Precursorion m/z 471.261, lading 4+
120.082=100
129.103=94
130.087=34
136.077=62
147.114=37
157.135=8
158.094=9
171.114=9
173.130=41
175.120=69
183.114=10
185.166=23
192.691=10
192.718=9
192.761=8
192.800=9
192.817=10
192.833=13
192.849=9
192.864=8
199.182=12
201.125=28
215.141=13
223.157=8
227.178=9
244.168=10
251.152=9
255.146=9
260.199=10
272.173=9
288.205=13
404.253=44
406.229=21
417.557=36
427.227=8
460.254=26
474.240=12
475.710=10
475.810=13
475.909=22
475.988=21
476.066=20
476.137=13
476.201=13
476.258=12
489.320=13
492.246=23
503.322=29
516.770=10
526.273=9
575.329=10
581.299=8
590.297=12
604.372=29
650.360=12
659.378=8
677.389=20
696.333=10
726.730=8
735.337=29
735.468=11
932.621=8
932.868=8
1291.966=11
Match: HLRQEEKEEVTVGSLK (90%)
Molecular formula: C80H136N24O28 | Calculated mass: 1880.9956 Da | Explained intensity: 25% | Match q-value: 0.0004 | Source protein: Stimulator of interferon genes protein (STING1, Q86WV6) | Protein positions: 332-347 | Organism: Homo sapiens | Observed mass: 1881.015 Da | Residues whose order the peaks leave open: H1-L2, R3-E9, G13-S14
Fragment matches: 147.114 -> y1, 260.199 -> y2, 404.253 -> y4, 503.322 -> y5, 604.372 -> y6, 251.152 -> b2, 590.297 -> b9(2+), 129.103 -> y1-H2O, 130.087 -> y1-NH3, 516.770 -> b8-H2O(2+), 223.157 -> a2

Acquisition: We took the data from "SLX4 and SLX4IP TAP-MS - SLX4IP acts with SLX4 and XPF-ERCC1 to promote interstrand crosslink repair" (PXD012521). Source species: Homo sapiens. The sample: strain: HEK293T; material: cells; treatment: untreated; extract: tandem affinity purification (streptavidin and S-protein beads). Enzyme used for proteolysis: trypsin. These are HCD spectra acquired on Q Exactive.